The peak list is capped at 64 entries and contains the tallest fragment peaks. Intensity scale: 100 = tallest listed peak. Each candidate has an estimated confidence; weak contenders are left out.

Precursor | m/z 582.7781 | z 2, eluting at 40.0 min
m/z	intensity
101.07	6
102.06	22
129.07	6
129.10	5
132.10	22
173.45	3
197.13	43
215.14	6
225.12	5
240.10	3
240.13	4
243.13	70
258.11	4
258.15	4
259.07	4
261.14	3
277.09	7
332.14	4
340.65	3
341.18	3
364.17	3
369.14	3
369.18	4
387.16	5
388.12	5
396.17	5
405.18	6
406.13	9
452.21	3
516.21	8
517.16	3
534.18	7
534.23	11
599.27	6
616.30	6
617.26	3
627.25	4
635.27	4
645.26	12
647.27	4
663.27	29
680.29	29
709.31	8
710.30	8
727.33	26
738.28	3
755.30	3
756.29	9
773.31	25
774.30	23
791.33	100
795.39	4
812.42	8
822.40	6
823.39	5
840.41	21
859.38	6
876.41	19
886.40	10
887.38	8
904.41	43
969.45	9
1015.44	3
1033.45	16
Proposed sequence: KEM[+15.9949]EEQIEI - very high
Modified residues: oxidation on M3
Cleavages seen: 7 of 8
Organism: Homo sapiens
Peak labels: 791.33 -> b6 | 243.13 -> y2-H2O | 904.41 -> b7 | 663.27 -> b5 | 727.33 -> b6-CH4SO | 773.31 -> b6-H2O | 774.30 -> b6-NH3 | 132.10 -> y1 | 102.06 -> imm E | 840.41 -> b7-CH4SO | 876.41 -> a7 | 1033.45 -> b8 | 645.26 -> b5-H2O | 534.23 -> b4 | 886.40 -> b7-H2O | 406.13 -> EM[+15.9949]E internal | 969.45 -> b8-CH4SO | 887.38 -> b7-NH3 | 516.21 -> b4-H2O | 277.09 -> EM[+15.9949] internal | 534.18 -> M[+15.9949]EEQ internal | 405.18 -> b3 | 599.27 -> b5-CH4SO | 101.07 -> imm Q | 396.17 -> b6(2+) | 388.12 -> EM[+15.9949]E-H2O internal | 332.14 -> b5(2+) | 258.15 -> b2 | 635.27 -> a5 | 258.11 -> EQ internal | 259.07 -> EM[+15.9949]-H2O internal | 240.13 -> b2-H2O | 261.14 -> y2 | 240.10 -> EQ-H2O internal | 341.18 -> b3-CH4SO | 1015.44 -> b8-H2O

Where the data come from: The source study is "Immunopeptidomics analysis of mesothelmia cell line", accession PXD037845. Sample source (organism): Homo sapiens. No protease was used to prepare these peptides. Recorded on Orbitrap Fusion.